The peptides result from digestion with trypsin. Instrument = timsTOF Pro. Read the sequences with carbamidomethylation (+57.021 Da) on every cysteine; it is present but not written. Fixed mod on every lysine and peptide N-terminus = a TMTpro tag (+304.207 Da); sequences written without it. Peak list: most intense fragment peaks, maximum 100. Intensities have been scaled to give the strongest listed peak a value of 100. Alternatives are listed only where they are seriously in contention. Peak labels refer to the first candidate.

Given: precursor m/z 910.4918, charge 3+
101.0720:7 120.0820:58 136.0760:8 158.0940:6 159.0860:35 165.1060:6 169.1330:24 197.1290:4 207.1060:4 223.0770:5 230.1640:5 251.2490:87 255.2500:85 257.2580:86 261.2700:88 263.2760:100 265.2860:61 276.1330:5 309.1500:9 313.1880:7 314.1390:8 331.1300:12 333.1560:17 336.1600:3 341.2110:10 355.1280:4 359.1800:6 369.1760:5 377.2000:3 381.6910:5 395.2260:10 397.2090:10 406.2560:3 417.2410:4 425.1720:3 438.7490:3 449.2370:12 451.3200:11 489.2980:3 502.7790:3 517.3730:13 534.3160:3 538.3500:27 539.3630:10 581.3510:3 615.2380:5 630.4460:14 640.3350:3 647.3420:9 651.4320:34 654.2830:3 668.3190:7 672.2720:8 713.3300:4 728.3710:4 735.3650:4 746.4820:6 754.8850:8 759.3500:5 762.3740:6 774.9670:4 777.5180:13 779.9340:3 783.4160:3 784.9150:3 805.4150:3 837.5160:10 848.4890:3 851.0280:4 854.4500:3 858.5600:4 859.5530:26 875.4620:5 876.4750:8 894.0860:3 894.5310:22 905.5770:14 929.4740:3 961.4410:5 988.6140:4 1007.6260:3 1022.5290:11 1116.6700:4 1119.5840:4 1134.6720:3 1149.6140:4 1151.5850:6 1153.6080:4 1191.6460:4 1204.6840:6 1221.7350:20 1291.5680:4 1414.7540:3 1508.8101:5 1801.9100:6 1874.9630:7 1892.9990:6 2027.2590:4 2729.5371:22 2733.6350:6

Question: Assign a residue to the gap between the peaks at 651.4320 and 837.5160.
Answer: Between the peaks lies a gap of 186.0840, matching tryptophan (W), for which the residue mass is 186.0793.

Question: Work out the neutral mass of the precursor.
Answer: Multiplying (m/z − 1.00728) by 3 gives a neutral mass of 2728.454 Da.

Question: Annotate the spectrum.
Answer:
- 451.32: y(1) +K
- 538.35: y(2) +S
- 651.43: y(3) +I
- 837.52: y(4) +W
- 894.53: y(5) +G
- 754.89: y(10)(2+)
- 517.37: b(2) +VL
- 630.45: b(3) +L
- 777.52: b(4) +F
- 905.58: b(5) +Q
- 1134.67: b(7) +TQ
- 1221.74: b(8) +S
- 1893.00: b(14)
- 988.61: b(6)-18
- 1116.67: b(7)-18
- 1204.68: b(8)-17
- 1874.96: b(14)-18
- 101.07: immonium Q
- 120.08: immonium F

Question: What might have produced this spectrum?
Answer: VLLFQTQSPEEMQGWISK
Posterior probability: 99%

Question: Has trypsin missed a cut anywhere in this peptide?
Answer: Count: 0.